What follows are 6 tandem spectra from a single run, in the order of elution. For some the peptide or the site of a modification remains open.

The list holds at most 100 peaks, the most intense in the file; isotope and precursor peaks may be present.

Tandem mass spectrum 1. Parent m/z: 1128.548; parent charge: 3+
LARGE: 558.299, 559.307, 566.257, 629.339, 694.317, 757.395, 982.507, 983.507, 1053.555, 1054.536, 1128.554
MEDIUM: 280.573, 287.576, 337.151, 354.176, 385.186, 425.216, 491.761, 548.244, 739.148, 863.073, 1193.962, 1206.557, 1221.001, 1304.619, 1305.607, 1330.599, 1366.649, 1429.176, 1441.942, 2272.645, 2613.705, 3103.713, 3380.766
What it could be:
* SSQTGEWQNIAIMTEEPELSPAYLISEAMR picked at isotope +2 (long shot)
* DPEGQPGGELMLGGTDSKYYHGELSYLNVTR (long shot)
The evidence is split between these peptides.
Peak annotations under the best match: 982.507 = y8, 983.507 = y8 isotope, 1053.555 = y9, 491.761 = y8^2+

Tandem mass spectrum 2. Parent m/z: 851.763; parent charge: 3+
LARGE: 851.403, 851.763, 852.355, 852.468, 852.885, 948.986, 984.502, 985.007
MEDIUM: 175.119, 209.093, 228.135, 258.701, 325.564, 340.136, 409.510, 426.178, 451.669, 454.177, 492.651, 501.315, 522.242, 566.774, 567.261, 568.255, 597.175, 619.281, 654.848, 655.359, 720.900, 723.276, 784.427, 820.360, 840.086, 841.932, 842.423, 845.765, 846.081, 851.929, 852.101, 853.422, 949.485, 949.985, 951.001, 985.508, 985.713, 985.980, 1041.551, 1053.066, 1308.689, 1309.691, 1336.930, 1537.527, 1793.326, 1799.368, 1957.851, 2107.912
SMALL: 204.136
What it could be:
* EPMNLASQMNKPGIQEPADKPTR picked at isotope +1 (very likely)
Peak annotations: 984.502 = y18^2+, 948.986 = y17^2+, 985.007 = y18^2+ isotope, 1308.689 = y12, 454.177 = b4-H2O, 949.485 = y17^2+ isotope, 567.261 = b5-H2O, 949.985 = y17^2+ 2nd isotope, 501.315 = y4, 784.427 = y7, 985.508 = y18^2+ 2nd isotope, 340.136 = b3-H2O, 175.119 = y1, 1309.691 = y12 isotope, 654.848 = y12^2+, 228.135 = internal NL, 209.093 = b2-H2O

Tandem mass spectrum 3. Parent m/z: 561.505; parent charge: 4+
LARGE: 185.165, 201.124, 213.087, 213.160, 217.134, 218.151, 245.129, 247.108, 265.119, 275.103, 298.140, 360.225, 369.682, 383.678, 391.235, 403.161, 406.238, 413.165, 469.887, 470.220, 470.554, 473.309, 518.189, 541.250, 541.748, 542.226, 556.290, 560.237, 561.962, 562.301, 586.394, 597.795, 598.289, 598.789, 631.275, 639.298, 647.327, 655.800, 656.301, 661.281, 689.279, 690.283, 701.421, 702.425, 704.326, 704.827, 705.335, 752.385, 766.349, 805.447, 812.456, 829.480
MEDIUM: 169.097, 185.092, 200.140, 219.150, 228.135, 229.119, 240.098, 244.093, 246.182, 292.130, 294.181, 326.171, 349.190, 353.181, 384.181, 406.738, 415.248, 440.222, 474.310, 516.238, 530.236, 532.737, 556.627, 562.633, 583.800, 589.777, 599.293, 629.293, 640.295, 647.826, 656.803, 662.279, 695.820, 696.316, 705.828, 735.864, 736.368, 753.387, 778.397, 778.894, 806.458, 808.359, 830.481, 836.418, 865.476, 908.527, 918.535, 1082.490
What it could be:
* FPAEDEFPDLSSHNNH[Carbamidomethyl]MAK (likely)
* FPAEDEFPDLSSH[Carbamidomethyl]NNHMAK (long shot)
Positional isomers that this scan does not fully resolve.
Peak annotations under the best match: 704.326 = y12^2+, 704.827 = y12^2+ isotope, 689.279 = b6, 598.289 = y10^2+, 705.335 = y12^2+ 2nd isotope, 469.887 = y12^3+, 470.220 = y12^3+ isotope, 655.800 = y11^2+, 656.301 = y11^2+ isotope, 298.140 = internal PAE, 690.283 = b6 isotope, 413.165 = internal PAED, 598.789 = y10^2+ isotope, 470.554 = y12^3+ 2nd isotope, 201.124 = y2-NH3, 542.226 = b5-H2O, 661.281 = a6, 217.134 = a2, 560.237 = internal HNNH[Carbamidomethyl], 245.129 = b2, 218.151 = y2, 656.803 = y11^2+ 2nd isotope, 695.820 = y12-NH3^2+, 599.293 = y10^2+ 2nd isotope, 532.737 = y9-H2O^2+, 696.316 = y12-NH3^2+ isotope, 1082.490 = y9, 200.140 = y2-H2O, 349.190 = y3, 326.171 = internal PDL, 662.279 = a6 isotope, 589.777 = y10-NH3^2+

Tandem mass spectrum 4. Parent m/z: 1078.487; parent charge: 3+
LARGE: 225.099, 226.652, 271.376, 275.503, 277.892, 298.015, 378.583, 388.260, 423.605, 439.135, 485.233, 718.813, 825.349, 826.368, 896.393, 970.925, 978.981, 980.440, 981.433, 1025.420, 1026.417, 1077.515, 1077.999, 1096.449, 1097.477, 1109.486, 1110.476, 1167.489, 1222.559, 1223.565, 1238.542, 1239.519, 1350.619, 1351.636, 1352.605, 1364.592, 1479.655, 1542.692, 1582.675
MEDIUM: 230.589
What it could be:
* SHVDEAGEAEAAASEQGLEGALEC[Carbamidomethyl]SDETLQK picked at isotope +2 (very likely)
Peak annotations: 1350.619 = y12, 1167.489 = b12, 1222.559 = y10, 980.440 = y8, 1109.486 = y9, 1479.655 = y13, 1238.542 = b13, 1223.565 = y10 isotope, 896.393 = b9, 1096.449 = b11, 388.260 = y3, 1582.675 = b16, 825.349 = b8, 1026.417 = b10 isotope, 1025.420 = b10, 718.813 = b15-H2O^2+, 225.099 = b2

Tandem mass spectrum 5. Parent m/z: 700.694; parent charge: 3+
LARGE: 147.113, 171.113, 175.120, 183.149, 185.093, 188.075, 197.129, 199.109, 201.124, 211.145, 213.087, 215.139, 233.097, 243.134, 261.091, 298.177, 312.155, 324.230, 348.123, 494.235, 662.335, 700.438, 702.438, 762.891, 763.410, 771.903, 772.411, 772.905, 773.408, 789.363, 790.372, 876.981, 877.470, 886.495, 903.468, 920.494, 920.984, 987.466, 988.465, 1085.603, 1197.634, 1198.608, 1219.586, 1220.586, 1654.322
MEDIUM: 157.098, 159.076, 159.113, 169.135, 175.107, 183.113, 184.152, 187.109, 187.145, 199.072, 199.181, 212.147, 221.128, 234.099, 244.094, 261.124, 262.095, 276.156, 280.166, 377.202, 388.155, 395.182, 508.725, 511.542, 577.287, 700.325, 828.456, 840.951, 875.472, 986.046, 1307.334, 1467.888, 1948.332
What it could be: not identified

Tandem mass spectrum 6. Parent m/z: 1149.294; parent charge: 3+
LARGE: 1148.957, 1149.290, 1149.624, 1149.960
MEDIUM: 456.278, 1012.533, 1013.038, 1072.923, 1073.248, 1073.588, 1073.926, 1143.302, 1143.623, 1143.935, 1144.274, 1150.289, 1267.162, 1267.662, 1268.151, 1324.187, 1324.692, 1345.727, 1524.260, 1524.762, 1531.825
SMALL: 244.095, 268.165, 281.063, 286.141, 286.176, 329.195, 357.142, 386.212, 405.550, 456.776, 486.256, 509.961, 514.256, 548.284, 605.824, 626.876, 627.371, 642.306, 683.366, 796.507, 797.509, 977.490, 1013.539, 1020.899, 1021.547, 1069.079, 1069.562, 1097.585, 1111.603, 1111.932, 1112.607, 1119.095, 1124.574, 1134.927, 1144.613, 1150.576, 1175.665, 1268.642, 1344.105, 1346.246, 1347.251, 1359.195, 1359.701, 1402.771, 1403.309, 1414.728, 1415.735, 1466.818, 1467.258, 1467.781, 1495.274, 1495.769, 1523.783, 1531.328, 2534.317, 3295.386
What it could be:
* IDGVEQLN[Deamidated]NILVIGMTNRPDLIDEALLRPGR (long shot)
* IDGVEQLNN[Deamidated]ILVIGMTNRPDLIDEALLRPGR (long shot)
* IDGVEQLNNILVIGMTN[Deamidated]RPDLIDEALLRPGR (long shot)
Positional isomers that this scan does not fully resolve.
Peak annotations under the best match: 1149.290 = precursor^3+, 1149.624 = precursor^3+ isotope, 1149.960 = precursor^3+ 2nd isotope, 1150.289 = precursor^3+ 3rd isotope, 1073.248 = y29^3+, 1143.302 = precursor-H2O^3+, 1324.187 = b24-NH3^2+, 1073.588 = y29^3+ isotope, 1012.533 = y18^2+, 456.278 = y8^2+, 1073.926 = y29^3+ 2nd isotope, 1324.692 = b24-NH3^2+ isotope, 1531.825 = y27^2+ isotope, 1013.038 = y18^2+ isotope, 1346.246 = y24^2+, 456.776 = y8^2+ isotope, 1466.818 = y26^2+, 1359.195 = b25-H2O^2+, 1013.539 = y18^2+ 2nd isotope, 1402.771 = y25^2+, 1359.701 = b25-H2O^2+ isotope, 1069.079 = y19^2+, 286.141 = b3, 1415.735 = b26-H2O^2+, 626.876 = y11^2+, 1097.585 = b20^2+, 1531.328 = y27^2+, 642.306 = b6, 1111.932 = y30^3+ isotope, 1111.603 = y30^3+, 514.256 = b5, 329.195 = y3, 486.256 = a5

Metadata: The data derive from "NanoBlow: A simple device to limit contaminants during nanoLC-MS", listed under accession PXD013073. Sample origin: Mus musculus. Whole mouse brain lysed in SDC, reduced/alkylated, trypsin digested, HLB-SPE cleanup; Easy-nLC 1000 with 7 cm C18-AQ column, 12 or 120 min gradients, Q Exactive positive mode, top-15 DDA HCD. Sample conditions: material: brain tryptic digest; dose: 100 ng peptide injected. Digestion enzyme: trypsin. Recorded with HCD fragmentation (instrument: Q Exactive).